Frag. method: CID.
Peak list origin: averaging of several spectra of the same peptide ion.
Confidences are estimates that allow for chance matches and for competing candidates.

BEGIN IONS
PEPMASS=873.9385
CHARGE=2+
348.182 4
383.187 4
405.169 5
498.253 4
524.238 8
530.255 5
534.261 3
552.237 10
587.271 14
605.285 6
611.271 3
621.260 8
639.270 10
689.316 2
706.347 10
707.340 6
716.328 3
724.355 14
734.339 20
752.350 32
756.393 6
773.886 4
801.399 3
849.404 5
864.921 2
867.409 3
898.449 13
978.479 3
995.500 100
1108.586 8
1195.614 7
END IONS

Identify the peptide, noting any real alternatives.
AEFGFSLPPPEQVSNK
Match probability: 0.99
Competing matches: none close

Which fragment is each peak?
348.182 (y3), 801.399 (y7), 898.449 (y8), 995.500 (y9), 498.253 (y9 2+), 1108.586 (y10), 1195.614 (y11), 773.886 (y14 2+), 405.169 (b4), 552.237 (b5), 639.270 (b6), 752.350 (b7), 849.404 (b8), 978.479 (y9-NH3), 621.260 (b6-H2O), 734.339 (b7-H2O), 524.238 (a5), 611.271 (a6), 724.355 (a7), 864.921 (p-H2O 2+)

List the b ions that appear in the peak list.
b4, b5, b6, b7 and b8.

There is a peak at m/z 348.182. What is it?
At m/z 348.182 the ion is y3, which denotes the last 3 residues (SNK), charge 1+.

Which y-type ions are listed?
y3, y7, y8, y9, y10, y11 and y14.